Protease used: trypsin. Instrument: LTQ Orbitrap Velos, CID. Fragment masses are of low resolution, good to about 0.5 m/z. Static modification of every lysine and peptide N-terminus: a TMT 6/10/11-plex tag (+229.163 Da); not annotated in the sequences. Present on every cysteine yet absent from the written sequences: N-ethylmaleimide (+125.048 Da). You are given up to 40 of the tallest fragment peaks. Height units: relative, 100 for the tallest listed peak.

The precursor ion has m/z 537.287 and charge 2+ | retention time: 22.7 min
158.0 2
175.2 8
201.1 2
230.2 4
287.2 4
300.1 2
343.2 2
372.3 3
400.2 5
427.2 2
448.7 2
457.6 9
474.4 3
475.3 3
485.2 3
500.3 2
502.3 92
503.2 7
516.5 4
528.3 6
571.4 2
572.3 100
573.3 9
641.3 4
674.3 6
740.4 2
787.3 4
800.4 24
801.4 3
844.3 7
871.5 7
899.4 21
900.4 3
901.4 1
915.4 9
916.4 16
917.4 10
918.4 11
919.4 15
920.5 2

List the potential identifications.
- GIGDCVR, very high

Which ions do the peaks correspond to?
572.3 b4
502.3 y3
800.4 b5
899.4 b6
573.3 b4 13C
175.2 y1
871.5 a6
503.2 y3 13C
674.3 y5
528.3 p-18^2
400.2 b2
287.2 b1
787.3 y6
801.4 b5 13C
372.3 a2
900.4 b6 13C
485.2 y3-17
158.0 y1-17